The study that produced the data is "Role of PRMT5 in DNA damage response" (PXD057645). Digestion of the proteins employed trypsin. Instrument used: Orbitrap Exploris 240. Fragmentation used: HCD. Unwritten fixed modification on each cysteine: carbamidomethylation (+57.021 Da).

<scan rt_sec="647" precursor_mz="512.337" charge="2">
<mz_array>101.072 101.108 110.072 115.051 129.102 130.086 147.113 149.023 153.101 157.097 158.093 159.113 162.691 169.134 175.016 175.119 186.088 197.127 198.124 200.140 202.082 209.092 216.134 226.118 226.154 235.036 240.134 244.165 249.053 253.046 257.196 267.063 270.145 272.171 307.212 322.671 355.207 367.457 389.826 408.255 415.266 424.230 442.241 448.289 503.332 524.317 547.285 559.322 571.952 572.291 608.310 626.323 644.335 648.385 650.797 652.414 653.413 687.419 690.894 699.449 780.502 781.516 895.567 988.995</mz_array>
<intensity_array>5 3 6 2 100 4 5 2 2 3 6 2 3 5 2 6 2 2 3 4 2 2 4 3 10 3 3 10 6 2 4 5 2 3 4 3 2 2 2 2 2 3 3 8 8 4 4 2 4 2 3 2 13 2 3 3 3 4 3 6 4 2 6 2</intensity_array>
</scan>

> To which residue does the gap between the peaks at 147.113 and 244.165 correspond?
The gap is 97.052, which matches proline (P), residue mass 97.053.

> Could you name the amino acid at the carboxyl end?
That is lysine (K).

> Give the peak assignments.
147.113 = y1, 244.165 = y2, 699.449 = y7, 895.567 = y9, 448.289 = y9^2, 226.154 = b2, 524.317 = b6, 652.414 = b7, 780.502 = b8, 129.102 = y1-H2O, 130.086 = y1-NH3, 307.212 = b3-H2O, 101.108 = a1, 503.332 = precursor-H2O^2

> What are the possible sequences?
KPVGAAKKPK - 99%

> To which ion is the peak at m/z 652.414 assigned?
The annotation at m/z 652.414 is b7, which stands for the first 7 residues (KPVGAAK), charge 1+.

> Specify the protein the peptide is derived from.
Histone H1.2 (H1-2, P16403), residues 130 to 139.

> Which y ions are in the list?
y1, y2, y7 and y9.

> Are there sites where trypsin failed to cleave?
1 in total, after K7.